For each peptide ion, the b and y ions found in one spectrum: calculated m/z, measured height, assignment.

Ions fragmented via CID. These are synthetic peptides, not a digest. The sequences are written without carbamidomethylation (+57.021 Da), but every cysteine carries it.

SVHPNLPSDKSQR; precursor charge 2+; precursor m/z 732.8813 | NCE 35
303.178 2 y2
324.167 26 b3
373.203 4 b7++
390.210 4 y3
465.754 2 y8++
474.233 3 b9++
518.305 32 y4
522.775 2 y9++
535.262 4 b5
571.302 26 y10++
633.331 4 y5
639.831 55 y11++
645.826 3 b12++
648.346 18 b6
689.365 7 y12++
720.363 7 y6
817.416 35 y7
930.500 7 y8
947.458 25 b9
1044.543 7 y9
1075.553 2 b10
1141.596 100 y10

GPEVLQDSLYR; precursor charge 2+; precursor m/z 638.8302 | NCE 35
284.124 20 b3
338.182 17 y2
383.193 18 b4
447.738 1 y7++
451.266 13 y3
496.277 28 b5
497.272 5 y8++
538.298 23 y4
561.793 2 y9++
610.320 4 y10++
624.335 16 b6
653.325 51 y5
739.362 10 b7
781.384 100 y6
826.394 4 b8
894.468 97 y7
939.478 10 b9
993.536 29 y8
1102.542 7 b10
1122.579 6 y9

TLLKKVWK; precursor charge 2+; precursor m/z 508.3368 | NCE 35
215.139 58 b2
328.223 17 b3
333.192 25 y2
401.271 92 y6++
432.261 25 y3
435.284 8 b7++
457.813 58 y7++
560.355 42 y4
584.413 17 b5
683.481 25 b6
688.450 50 y5
801.535 100 y6
869.561 42 b7

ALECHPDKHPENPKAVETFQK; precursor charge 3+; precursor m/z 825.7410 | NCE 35
262.147 2 y4++
275.171 2 y2
306.134 2 b5++
314.171 2 b3
354.660 1 b6++
411.721 3 y7++
412.174 2 b7++
422.240 7 y3
474.202 4 b4
475.769 3 y8++
476.221 2 b8++
523.287 35 y4
524.295 12 y9++
581.317 15 y10++
593.277 4 b10++
611.261 44 b5
645.838 7 y11++
652.330 14 y5
657.798 20 b11++
694.364 98 y12++
708.313 5 b6
714.820 52 b12++
751.398 19 y6
762.894 33 y13++
763.346 17 b13++
862.912 7 b15++
884.455 4 y15++
912.446 16 b16++
932.981 100 y16++
950.531 8 y8
951.435 26 b8
976.968 39 b17++
1001.511 11 y17++
1027.492 9 b18++
1047.583 49 y9
1081.526 11 y18++
1088.494 7 b9
1101.026 38 b19++
1146.047 8 y19++
1161.626 17 y10
1165.055 37 b20++
1185.547 2 b10
1202.589 1 y20++
1290.669 2 y11
1314.590 10 b11
1387.722 17 y12
1428.632 8 b12
1524.781 1 y13
1525.685 2 b13

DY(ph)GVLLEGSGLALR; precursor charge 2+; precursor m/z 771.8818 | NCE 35
288.203 6 y2
359.064 25 b2
416.085 20 b3
472.324 7 y4
515.154 36 b4
529.346 19 y5
592.854 3 y12++
616.378 14 y6
628.238 32 b5
673.399 89 y7
714.368 5 y13++
741.322 44 b6
802.442 100 y8
870.365 42 b7
915.526 83 y9
927.386 8 b8
1014.418 9 b9
1028.610 90 y10
1071.439 5 b10
1127.678 5 y11
1184.523 30 b11
1255.561 8 b12
1368.645 11 b13

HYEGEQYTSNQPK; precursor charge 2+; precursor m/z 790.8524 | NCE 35
244.166 5 y2
301.130 35 b2
372.224 2 y3
430.172 6 b3
486.267 4 y4
487.194 2 b4
504.707 1 b8++
573.299 14 y5
576.270 1 y10++
605.244 2 b10++
616.236 14 b5
640.791 1 y11++
669.273 3 b11++
674.347 22 y6
717.800 1 b12++
722.323 19 y12++
744.295 15 b6
837.410 24 y7
907.358 18 b7
965.469 26 y8
1008.406 10 b8
1094.511 9 y9
1095.438 7 b9
1151.533 61 y10
1209.481 10 b10
1280.575 100 y11
1337.539 36 b11
1443.639 25 y12

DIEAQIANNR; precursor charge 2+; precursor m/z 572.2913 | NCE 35
175.119 2 y1
229.118 20 b2
289.162 19 y2
358.161 23 b3
393.714 2 y7++
403.205 76 y3
429.198 32 b4
458.236 39 y8++
474.242 100 y4
514.778 2 y9++
557.257 35 b5
587.326 56 y5
670.341 76 b6
715.385 46 y6
741.378 61 b7
786.422 41 y7
855.421 17 b8
915.464 31 y8
969.464 5 b9